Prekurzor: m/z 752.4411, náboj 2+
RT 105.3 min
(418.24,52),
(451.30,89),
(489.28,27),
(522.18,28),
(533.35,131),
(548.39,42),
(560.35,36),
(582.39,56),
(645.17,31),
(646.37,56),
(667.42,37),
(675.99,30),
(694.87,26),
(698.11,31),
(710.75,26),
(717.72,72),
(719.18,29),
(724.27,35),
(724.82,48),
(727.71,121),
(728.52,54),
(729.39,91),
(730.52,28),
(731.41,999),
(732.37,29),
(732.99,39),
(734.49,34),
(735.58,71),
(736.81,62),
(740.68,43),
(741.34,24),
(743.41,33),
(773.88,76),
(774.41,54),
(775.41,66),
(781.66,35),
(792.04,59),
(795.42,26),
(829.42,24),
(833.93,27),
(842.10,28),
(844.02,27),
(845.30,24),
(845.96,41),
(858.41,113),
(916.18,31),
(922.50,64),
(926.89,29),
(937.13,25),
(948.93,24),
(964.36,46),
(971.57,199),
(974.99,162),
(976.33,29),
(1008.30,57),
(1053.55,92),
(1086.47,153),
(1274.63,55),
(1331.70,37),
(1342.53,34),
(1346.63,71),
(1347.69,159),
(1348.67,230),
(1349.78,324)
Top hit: (tmtpro)-LDIEFMK(tmtpro) - 0.65 or (tmtpro)-LDLEFMK(tmtpro) - 0.30
The sequence fits with Ile and with Leu.
Labelled peaks for the first candidate: 451.30 y1+; 582.39 y2+; 729.39 y3+; 858.41 y4+; 971.57 y5+; 1086.47 y6+; 418.24 b1+; 533.35 b2+; 646.37 b3+; 775.41 b4+; 922.50 b5+; 1053.55 b6+; 743.41 p-H2O++; 730.52 y3+ isotope

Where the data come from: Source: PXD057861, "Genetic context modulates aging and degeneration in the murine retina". In terms of species, the sample is from Mus musculus. Half retinas extracted in methanol:acetonitrile:water, protein pellets resolubilized, reduced, alkylated, trypsin digested, C18 cleaned, TMTpro 16-plex labelled with pooled carrier; nanoLC 180 min on Orbitrap Eclipse with FAIMS, SPS MS3 real-time search, positive mode. The proteins had been digested by trypsin. For these measurements the instrument was Orbitrap Eclipse and fragmentation was done by CID. Fragments were measured at unit resolution, so match them within 0.5 m/z.